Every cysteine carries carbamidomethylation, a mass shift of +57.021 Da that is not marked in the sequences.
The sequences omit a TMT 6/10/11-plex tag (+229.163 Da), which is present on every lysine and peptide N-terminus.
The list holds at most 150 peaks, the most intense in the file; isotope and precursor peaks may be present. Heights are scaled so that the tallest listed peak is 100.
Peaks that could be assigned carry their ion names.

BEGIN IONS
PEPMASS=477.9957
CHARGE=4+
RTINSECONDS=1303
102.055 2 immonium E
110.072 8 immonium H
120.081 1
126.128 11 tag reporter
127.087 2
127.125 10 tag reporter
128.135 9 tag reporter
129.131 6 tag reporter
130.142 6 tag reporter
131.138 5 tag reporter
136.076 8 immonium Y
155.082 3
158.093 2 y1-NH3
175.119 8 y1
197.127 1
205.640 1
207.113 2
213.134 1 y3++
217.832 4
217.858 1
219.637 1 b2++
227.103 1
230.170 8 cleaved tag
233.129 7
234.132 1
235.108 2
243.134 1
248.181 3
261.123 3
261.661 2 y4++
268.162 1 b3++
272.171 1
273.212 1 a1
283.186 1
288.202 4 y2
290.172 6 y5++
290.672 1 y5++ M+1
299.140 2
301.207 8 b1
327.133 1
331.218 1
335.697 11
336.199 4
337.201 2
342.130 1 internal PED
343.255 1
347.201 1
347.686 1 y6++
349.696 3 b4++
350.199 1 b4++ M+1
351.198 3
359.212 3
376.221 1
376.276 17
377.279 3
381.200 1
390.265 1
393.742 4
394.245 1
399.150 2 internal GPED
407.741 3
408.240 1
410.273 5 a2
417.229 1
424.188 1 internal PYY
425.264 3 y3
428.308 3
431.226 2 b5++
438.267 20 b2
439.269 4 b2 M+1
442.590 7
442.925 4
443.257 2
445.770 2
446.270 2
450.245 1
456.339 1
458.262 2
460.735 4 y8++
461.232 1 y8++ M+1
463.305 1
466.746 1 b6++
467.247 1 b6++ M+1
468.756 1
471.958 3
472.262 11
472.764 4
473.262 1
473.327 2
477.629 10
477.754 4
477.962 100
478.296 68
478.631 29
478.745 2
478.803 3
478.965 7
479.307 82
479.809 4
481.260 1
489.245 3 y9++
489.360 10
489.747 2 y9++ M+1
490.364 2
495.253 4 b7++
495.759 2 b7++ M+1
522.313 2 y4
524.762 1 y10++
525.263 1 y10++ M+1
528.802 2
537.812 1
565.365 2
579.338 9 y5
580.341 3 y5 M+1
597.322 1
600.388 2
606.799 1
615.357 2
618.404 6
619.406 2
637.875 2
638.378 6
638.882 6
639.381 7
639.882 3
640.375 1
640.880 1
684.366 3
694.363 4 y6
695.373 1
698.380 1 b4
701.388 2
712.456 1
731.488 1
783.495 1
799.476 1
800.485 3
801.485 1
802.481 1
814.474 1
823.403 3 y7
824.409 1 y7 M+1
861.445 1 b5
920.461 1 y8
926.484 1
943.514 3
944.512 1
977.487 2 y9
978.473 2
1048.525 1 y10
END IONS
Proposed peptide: AHPYYAGPEDGPHLR, probability 99%
Formula: C84[13C]4H126N23[15N]O24
Calculated monoisotopic mass: 1907.9481 Da
Precursor mass error: +2.9 ppm
Explained intensity: 27%
Bond coverage: 14 of 14
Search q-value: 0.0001
From protein: TBC1 domain family member 25 (Tbc1d25, B1WBS1)
Species: Rattus norvegicus
Precursor neutral mass: 1907.954 Da
Order not fixed by the main ion series: none

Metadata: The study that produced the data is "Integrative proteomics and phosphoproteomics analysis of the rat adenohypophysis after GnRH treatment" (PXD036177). Sample source (organism): Rattus norvegicus. Experimental condition: material: adenohypophysis; multiplexed conditions: negative control and GnRH (gonadorelin) treated. Protease used: trypsin. Instrument: Q Exactive HF, HCD.